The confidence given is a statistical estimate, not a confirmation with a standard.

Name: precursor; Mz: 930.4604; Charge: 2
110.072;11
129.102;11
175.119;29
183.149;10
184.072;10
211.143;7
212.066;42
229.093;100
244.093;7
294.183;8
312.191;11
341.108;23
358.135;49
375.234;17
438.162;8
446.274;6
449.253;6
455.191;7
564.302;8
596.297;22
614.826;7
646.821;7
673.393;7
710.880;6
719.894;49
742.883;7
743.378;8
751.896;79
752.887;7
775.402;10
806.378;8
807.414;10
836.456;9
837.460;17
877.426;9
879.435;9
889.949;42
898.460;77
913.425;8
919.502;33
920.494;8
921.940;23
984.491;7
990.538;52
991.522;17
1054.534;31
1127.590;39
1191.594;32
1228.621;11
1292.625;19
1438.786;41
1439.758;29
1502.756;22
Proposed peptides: {"NNEPLTHAM(+15.99)YNLASLR": "99%"}
Molecular formula: C79H126N24O26S
Matched intensity: 83%
Cleavages seen: 12 of 15
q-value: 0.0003
Organism: Homo sapiens
Measured neutral mass: 1858.906 Da
Stretches of unproven order: N11-L12, S14-L15
Assignments:
175.12,y1
375.23,y3
446.27,y4
673.39,y6
836.46,y7
1054.53,y9
1191.59,y10
596.30,y10(2+)
1292.63,y11
646.82,y11(2+)
1502.76,y13
751.90,y13(2+)
229.09,b2
358.14,b3
455.19,b4
806.38,b7
877.43,b8
919.50,y8-64
990.54,y9-64
1127.59,y10-64
564.30,y10-64(2+)
614.83,y11-64(2+)
1438.79,y13-64
719.89,y13-64(2+)
742.88,y13-18(2+)
743.38,y13-17(2+)
807.41,y14-18(2+)
212.07,b2-17
341.11,b3-17
438.16,b4-17
898.46,precursor-64(2+)
921.94,precursor-17(2+)
183.15,int. PL-28
211.14,int. PL
244.09,int. NE
294.18,int. PLT-18
312.19,int. PLT
449.25,int. PLTH
110.07,immonium H

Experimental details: organism=Homo sapiens. Recorded for this sample: strain: 5-8F nasopharyngeal carcinoma cell line; material: cell lysate; health: nasopharyngeal carcinoma; extract: anti-EphA2 co-immunoprecipitate, SDS-PAGE in-gel tryptic digest. Proteins were subjected to digestion with trypsin. These are HCD spectra acquired on Q Exactive.